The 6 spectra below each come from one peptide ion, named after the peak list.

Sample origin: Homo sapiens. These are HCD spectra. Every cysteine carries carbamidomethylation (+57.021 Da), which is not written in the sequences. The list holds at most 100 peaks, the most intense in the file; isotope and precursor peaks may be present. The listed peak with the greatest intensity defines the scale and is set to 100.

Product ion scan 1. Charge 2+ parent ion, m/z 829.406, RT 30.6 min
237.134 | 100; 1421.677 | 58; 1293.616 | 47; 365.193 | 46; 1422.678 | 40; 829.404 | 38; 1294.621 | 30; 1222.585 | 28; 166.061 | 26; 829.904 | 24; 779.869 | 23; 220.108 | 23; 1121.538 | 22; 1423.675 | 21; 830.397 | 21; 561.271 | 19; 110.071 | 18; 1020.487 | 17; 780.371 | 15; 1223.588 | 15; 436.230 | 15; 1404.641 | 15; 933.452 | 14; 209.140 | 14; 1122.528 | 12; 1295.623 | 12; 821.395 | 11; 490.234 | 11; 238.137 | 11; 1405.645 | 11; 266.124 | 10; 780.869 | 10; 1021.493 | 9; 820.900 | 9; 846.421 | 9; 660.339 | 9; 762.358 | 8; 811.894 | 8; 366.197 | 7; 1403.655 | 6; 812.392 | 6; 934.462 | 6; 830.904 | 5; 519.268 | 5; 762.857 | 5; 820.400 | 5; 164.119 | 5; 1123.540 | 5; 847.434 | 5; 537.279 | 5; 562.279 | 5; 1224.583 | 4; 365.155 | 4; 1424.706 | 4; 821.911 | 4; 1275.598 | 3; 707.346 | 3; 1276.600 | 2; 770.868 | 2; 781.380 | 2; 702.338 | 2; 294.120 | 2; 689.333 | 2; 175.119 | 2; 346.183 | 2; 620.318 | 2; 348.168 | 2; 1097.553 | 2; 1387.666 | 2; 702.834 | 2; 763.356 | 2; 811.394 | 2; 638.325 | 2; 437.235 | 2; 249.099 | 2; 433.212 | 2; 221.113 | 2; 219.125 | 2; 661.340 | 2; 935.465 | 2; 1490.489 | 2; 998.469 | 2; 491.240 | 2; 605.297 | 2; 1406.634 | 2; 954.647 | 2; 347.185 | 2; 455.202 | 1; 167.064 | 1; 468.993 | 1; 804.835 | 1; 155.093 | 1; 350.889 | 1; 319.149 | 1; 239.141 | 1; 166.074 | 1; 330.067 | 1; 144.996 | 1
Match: VHQATTSSWVAGSGNR
Reliability: near certain
Chemical formula: C69H108N24O24
Cleavages seen: 14 of 15
Residues whose order the peaks leave open: G14-N15
Fragment ions:
| m/z | ion |
|---|---|
| 237.134 | b2 |
| 1421.677 | y14 |
| 1293.616 | y13 |
| 365.193 | b3 |
| 1422.678 | y14 iso1 |
| 829.404 | precursor^2 |
| 1294.621 | y13 iso1 |
| 1222.585 | y12 |
| 829.904 | precursor^2 iso1 |
| 779.869 | y15^2 |
| 1121.538 | y11 |
| 1423.675 | y14 iso2 |
| 561.271 | y6 |
| 110.071 | imm H |
| 1020.487 | y10 |
| 780.371 | y15^2 iso1 |
| 1223.588 | y12 iso1 |
| 436.230 | b4 |
| 1404.641 | y14-17 |
| 933.452 | y9 |
| 209.140 | a2 |
| 1295.623 | y13 iso2 |
| 821.395 | precursor-17^2 iso1 |
| 490.234 | y5 |
| 238.137 | b2 iso1 |
| 1405.645 | y14-17 iso1 |
| 266.124 | internal-HQ |
| 780.869 | y15^2 iso2 |
| 1021.493 | y10 iso1 |
| 820.900 | precursor-17^2 |
| 846.421 | y8 |
| 660.339 | y7 |
| 366.197 | b3 iso1 |
| 1403.655 | y14-18 |
| 934.462 | y9 iso1 |
| 519.268 | b5-18 |
| 820.400 | precursor-18^2 |
| 537.279 | b5 |
| 562.279 | y6 iso1 |
| 1224.583 | y12 iso2 |
| 1275.598 | y13-18 |
| 707.346 | b7-18 |
| 1276.600 | y13-18 iso1 |
| 770.868 | y15-18^2 |
| 702.338 | y14-18^2 |
| 175.119 | y1 |
| 346.183 | y3 |
| 620.318 | b6-18 |
| 348.168 | b3-17 |
| 702.834 | y14-18^2 iso1 |
| 638.325 | b6 |
| 437.235 | b4 iso1 |
| 433.212 | y4 |
| 219.125 | b2-18 |
| 661.340 | y7 iso1 |
| 935.465 | y9 iso2 |
| 998.469 | b9 |
| 491.240 | y5 iso1 |
| 239.141 | b2 iso2 |

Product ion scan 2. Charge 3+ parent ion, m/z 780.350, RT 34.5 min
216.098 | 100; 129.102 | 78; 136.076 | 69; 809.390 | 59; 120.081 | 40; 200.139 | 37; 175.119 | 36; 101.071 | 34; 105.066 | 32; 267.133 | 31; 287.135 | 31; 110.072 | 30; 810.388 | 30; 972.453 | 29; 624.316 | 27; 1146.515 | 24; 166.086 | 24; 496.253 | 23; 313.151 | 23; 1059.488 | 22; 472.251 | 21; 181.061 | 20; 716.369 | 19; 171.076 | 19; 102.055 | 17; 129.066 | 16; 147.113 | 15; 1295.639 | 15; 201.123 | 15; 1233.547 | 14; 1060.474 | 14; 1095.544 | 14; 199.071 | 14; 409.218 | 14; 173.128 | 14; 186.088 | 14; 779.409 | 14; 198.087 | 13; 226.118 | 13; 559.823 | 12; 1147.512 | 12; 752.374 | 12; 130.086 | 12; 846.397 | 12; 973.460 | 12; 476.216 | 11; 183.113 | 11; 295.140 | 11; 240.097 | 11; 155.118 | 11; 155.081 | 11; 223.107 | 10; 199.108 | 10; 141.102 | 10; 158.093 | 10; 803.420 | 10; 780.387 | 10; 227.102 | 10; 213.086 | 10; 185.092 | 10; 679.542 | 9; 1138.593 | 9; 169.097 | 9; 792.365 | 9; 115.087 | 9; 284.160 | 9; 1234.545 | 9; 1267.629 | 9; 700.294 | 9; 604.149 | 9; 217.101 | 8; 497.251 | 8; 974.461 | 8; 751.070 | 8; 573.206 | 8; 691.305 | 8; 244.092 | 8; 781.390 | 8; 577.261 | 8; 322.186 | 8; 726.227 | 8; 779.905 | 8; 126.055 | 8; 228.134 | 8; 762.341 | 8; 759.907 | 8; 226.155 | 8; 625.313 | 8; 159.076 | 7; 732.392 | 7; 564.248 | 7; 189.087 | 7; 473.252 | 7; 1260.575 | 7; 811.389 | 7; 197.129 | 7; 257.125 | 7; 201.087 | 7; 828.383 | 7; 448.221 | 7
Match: SQAPSQYSQQSSSYGQQSSFR as its M+1 isotope
Reliability: very likely
Chemical formula: C97H144N30O38
Cleavages seen: 14 of 20
Residues whose order the peaks leave open: S1-Q2, P4-Y7, S8-Q10
Fragment ions:
| m/z | ion |
|---|---|
| 216.098 | b2 |
| 136.076 | imm Y |
| 809.390 | y7 |
| 120.081 | imm F |
| 175.119 | y1 |
| 101.071 | imm Q |
| 287.135 | b3 |
| 810.388 | y7 iso1 |
| 972.453 | y8 |
| 624.316 | y5 |
| 1146.515 | y10 |
| 496.253 | y4 |
| 313.151 | internal-PSQ |
| 1059.488 | y9 |
| 1233.547 | y11 |
| 199.071 | b2-17 |
| 409.218 | y3 |
| 198.087 | b2-18 |
| 1147.512 | y10 iso1 |
| 752.374 | y6 |
| 973.460 | y8 iso1 |
| 476.216 | internal-PSQY |
| 295.140 | internal-PSQ-18 |
| 158.093 | y1-17 |
| 792.365 | y7-17 |
| 1234.545 | y11 iso1 |
| 217.101 | b2 iso1 |
| 974.461 | y8 iso2 |
| 691.305 | internal-PSQYSQ |
| 322.186 | y2 |
| 762.341 | b7 |
| 811.389 | y7 iso2 |

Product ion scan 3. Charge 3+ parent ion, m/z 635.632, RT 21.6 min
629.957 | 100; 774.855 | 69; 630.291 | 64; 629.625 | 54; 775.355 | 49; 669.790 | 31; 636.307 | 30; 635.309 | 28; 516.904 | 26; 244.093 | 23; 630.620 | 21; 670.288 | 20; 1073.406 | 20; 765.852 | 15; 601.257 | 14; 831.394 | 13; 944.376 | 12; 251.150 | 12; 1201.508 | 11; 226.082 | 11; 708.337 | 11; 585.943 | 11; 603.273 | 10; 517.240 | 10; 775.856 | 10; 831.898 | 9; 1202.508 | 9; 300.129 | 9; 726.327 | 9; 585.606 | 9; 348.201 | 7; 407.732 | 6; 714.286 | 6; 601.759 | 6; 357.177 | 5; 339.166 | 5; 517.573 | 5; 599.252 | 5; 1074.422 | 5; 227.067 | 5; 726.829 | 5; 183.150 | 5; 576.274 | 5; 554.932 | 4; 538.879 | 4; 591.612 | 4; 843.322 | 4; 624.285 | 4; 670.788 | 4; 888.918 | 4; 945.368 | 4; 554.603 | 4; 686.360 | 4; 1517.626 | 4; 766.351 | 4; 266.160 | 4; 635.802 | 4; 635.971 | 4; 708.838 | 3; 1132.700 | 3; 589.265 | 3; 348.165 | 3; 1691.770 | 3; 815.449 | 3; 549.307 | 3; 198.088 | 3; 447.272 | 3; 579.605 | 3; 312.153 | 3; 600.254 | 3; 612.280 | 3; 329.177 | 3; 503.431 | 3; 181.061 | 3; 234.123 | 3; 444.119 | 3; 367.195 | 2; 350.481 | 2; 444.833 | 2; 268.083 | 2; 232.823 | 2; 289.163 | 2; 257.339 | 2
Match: QDIPIHKETEDDRGHD
Reliability: near certain
Chemical formula: C78H121N25O31
Cleavages seen: 11 of 15
Residues whose order the peaks leave open: D12-D16
Fragment ions:
| m/z | ion |
|---|---|
| 629.957 | precursor-17^3 |
| 774.855 | y13^2 |
| 630.291 | precursor-17^3 iso1 |
| 629.625 | precursor-18^3 |
| 775.355 | y13^2 iso1 |
| 669.790 | y11^2 |
| 516.904 | y13^3 |
| 244.093 | b2 |
| 630.620 | precursor-17^3 iso2 |
| 670.288 | y11^2 iso1 |
| 1073.406 | y9 |
| 765.852 | y13-18^2 |
| 601.257 | y10^2 |
| 831.394 | y14^2 |
| 944.376 | y8 |
| 251.150 | internal-IH |
| 1201.508 | y10 |
| 226.082 | b2-18 |
| 517.240 | y13^3 iso1 |
| 775.856 | y13^2 iso2 |
| 831.898 | y14^2 iso1 |
| 1202.508 | y10 iso1 |
| 300.129 | y5^2 |
| 726.327 | y12^2 |
| 348.201 | internal-PIH |
| 407.732 | b7-18^2 |
| 714.286 | y6 |
| 601.759 | y10^2 iso1 |
| 357.177 | b3 |
| 339.166 | b3-18 |
| 517.573 | y13^3 iso2 |
| 599.252 | y5 |
| 227.067 | b2-17 |
| 726.829 | y12^2 iso1 |
| 554.932 | y14^3 iso1 |
| 843.322 | y7 |
| 670.788 | y11^2 iso2 |
| 888.918 | y15^2 |
| 554.603 | y14^3 |
| 686.360 | b6-18 |
| 766.351 | y13-18^2 iso1 |
| 266.160 | internal-HK |
| 815.449 | b7-17 |
| 549.307 | b5-18 |
| 600.254 | y5 iso1 |

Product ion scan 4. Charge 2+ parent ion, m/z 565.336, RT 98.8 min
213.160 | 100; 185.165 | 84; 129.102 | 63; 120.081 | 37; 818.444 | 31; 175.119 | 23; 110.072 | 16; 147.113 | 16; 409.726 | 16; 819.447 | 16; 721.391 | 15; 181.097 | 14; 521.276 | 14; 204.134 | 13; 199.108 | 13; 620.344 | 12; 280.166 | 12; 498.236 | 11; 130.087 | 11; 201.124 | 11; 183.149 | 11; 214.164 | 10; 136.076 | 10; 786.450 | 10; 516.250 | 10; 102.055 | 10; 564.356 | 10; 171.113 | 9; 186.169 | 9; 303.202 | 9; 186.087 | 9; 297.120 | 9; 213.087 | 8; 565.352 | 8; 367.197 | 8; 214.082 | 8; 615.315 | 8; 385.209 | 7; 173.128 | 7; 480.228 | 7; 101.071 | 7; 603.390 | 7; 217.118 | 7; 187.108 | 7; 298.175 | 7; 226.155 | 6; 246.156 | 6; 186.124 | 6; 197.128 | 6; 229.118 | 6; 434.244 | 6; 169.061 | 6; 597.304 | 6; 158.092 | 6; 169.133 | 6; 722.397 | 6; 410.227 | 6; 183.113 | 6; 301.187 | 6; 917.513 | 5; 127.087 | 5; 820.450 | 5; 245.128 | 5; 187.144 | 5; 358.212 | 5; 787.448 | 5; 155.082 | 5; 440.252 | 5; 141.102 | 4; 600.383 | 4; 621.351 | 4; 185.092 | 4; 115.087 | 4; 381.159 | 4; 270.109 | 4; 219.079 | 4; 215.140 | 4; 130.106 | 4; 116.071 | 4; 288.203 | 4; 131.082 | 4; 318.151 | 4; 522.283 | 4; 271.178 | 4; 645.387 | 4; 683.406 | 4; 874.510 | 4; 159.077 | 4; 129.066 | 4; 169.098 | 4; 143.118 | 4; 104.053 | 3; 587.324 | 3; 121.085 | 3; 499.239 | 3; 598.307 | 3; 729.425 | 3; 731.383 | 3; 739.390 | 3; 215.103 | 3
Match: VLVPTVSMVGK
Reliability: near certain
Chemical formula: C51H92N12O14S
Cleavages seen: 9 of 10
Residues whose order the peaks leave open: V1-L2
Fragment ions:
| m/z | ion |
|---|---|
| 213.160 | b2 |
| 185.165 | a2 |
| 129.102 | y1-18 |
| 818.444 | y8 |
| 147.113 | y1 |
| 409.726 | y8^2 |
| 819.447 | y8 iso1 |
| 721.391 | y7 |
| 521.276 | y5 |
| 204.134 | y2 |
| 620.344 | y6 |
| 280.166 | internal-VPT-18 |
| 130.087 | y1-17 |
| 214.164 | b2 iso1 |
| 516.250 | internal-PTVSM |
| 186.169 | a2 iso1 |
| 303.202 | y3 |
| 615.315 | internal-PTVSMV |
| 385.209 | internal-PTVS |
| 187.108 | y2-17 |
| 298.175 | internal-VPT |
| 186.124 | y2-18 |
| 434.244 | y4 |
| 722.397 | y7 iso1 |
| 410.227 | y8^2 iso1 |
| 917.513 | y9 |
| 820.450 | y8 iso2 |
| 621.351 | y6 iso1 |
| 130.106 | y1-18 iso1 |
| 522.283 | y5 iso1 |
| 104.053 | imm M |

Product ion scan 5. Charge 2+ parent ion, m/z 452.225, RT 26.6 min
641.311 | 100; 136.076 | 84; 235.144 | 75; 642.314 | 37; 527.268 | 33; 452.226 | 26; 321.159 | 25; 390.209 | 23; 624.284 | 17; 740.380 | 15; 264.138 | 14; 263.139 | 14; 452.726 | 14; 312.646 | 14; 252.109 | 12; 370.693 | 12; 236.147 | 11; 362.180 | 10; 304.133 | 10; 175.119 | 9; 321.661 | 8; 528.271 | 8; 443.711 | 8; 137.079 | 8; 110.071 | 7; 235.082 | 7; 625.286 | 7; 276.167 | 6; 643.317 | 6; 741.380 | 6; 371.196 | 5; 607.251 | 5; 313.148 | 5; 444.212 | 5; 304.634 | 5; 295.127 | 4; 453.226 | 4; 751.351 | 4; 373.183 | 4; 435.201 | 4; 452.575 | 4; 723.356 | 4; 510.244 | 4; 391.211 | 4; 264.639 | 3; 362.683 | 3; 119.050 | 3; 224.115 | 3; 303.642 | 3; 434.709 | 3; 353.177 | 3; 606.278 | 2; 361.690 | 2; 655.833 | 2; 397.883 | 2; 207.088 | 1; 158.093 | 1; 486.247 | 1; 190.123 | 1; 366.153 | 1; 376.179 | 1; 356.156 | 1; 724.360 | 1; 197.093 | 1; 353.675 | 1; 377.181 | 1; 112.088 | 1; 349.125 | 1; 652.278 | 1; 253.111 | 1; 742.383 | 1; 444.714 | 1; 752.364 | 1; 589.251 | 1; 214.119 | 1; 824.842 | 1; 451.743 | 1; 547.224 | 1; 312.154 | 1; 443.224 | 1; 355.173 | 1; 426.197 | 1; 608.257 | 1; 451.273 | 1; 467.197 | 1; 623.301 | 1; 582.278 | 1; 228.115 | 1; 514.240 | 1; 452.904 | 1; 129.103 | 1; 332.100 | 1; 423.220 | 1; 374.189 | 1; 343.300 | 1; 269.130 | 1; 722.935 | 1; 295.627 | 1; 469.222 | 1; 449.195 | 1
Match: YVNHNTR
Reliability: near certain
Chemical formula: C38H58N14O12
Cleavages seen: 6 of 6
Residues whose order the peaks leave open: none
Fragment ions:
| m/z | ion |
|---|---|
| 641.311 | y5 |
| 136.076 | imm Y |
| 235.144 | a2 |
| 642.314 | y5 iso1 |
| 527.268 | y4 |
| 452.226 | precursor^2 |
| 321.159 | y5^2 |
| 390.209 | y3 |
| 624.284 | y5-17 |
| 740.380 | y6 |
| 264.138 | y4^2 |
| 263.139 | b2 |
| 452.726 | precursor^2 iso1 |
| 312.646 | y5-17^2 |
| 252.109 | internal-NH |
| 370.693 | y6^2 |
| 236.147 | a2 iso1 |
| 362.180 | y6-17^2 |
| 175.119 | y1 |
| 321.661 | y5^2 iso1 |
| 528.271 | y4 iso1 |
| 443.711 | precursor-17^2 |
| 137.079 | imm Y iso1 |
| 110.071 | imm H |
| 625.286 | y5-17 iso1 |
| 276.167 | y2 |
| 643.317 | y5 iso2 |
| 741.380 | y6 iso1 |
| 371.196 | y6^2 iso1 |
| 313.148 | y5-17^2 iso1 |
| 444.212 | precursor-17^2 iso1 |
| 453.226 | precursor^2 iso2 |
| 373.183 | y3-17 |
| 723.356 | y6-17 |
| 510.244 | y4-17 |
| 391.211 | y3 iso1 |
| 264.639 | y4^2 iso1 |
| 362.683 | y6-17^2 iso1 |
| 224.115 | internal-NH-28 |
| 361.690 | y6-18^2 |
| 158.093 | y1-17 |
| 486.247 | a4 |
| 366.153 | internal-NHN |
| 724.360 | y6-17 iso1 |
| 112.088 | imm R-17 |
| 253.111 | internal-NH iso1 |
| 742.383 | y6 iso2 |
| 444.714 | precursor-17^2 iso2 |
| 214.119 | internal-VN |
| 312.154 | y5-18^2 |
| 443.224 | precursor-18^2 |
| 467.197 | internal-NHNT |
| 623.301 | y5-18 |
| 514.240 | b4 |
| 374.189 | y3-17 iso1 |

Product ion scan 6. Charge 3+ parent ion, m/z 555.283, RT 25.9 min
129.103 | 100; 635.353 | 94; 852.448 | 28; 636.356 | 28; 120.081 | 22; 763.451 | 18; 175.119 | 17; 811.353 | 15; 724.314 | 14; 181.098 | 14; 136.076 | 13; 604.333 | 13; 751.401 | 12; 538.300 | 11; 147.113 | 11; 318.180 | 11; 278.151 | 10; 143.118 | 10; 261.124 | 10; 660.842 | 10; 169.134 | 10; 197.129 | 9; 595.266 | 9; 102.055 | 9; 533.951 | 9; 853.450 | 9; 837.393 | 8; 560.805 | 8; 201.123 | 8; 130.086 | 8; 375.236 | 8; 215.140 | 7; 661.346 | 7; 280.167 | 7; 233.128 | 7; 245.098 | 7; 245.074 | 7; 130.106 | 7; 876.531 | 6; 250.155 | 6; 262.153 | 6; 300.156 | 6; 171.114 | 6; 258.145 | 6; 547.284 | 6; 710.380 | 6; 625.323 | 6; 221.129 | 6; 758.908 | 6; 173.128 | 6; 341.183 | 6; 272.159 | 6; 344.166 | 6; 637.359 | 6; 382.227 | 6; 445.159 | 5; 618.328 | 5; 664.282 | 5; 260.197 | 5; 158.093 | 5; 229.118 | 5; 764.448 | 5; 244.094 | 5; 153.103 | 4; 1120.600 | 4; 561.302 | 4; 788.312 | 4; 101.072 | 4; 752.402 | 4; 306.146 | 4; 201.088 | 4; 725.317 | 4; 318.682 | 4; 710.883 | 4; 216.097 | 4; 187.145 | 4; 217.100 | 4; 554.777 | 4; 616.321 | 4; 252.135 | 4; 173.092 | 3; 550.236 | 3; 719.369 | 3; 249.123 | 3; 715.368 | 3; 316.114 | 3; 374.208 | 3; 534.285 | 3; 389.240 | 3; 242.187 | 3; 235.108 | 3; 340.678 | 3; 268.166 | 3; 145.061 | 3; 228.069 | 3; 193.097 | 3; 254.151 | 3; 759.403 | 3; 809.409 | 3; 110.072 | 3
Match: M(+15.99)PVAEDEIKPYISR
Reliability: near certain
Chemical formula: C73H118N18O24S
Cleavages seen: 12 of 13
Residues whose order the peaks leave open: D6-E7
Fragment ions:
| m/z | ion |
|---|---|
| 635.353 | y5 |
| 636.356 | y5 iso1 |
| 763.451 | y6 |
| 175.119 | y1 |
| 724.314 | b7-64 |
| 181.098 | b2-64 |
| 136.076 | imm Y |
| 538.300 | y4 |
| 318.180 | y5^2 |
| 660.842 | y11^2 |
| 102.055 | imm E |
| 533.951 | precursor-64^3 |
| 560.805 | y9^2 |
| 375.236 | y3 |
| 661.346 | y11^2 iso1 |
| 280.167 | b3-64 |
| 245.098 | b2 |
| 876.531 | y7 |
| 262.153 | y2 |
| 300.156 | internal-VAE |
| 710.380 | y12^2 |
| 625.323 | y10^2 |
| 758.908 | y13^2 |
| 344.166 | b3 |
| 637.359 | y5 iso2 |
| 382.227 | y6^2 |
| 445.159 | internal-AEDE |
| 618.328 | y5-17 |
| 158.093 | y1-17 |
| 764.448 | y6 iso1 |
| 1120.600 | y9 |
| 561.302 | y9^2 iso1 |
| 788.312 | b7 |
| 725.317 | b7-64 iso1 |
| 318.682 | y5^2 iso1 |
| 710.883 | y12^2 iso1 |
| 616.321 | y10-18^2 |
| 316.114 | internal-AED |
| 374.208 | internal-PYI |
| 534.285 | precursor-64^3 iso1 |
| 268.166 | internal-PVA |
| 759.403 | y13^2 iso1 |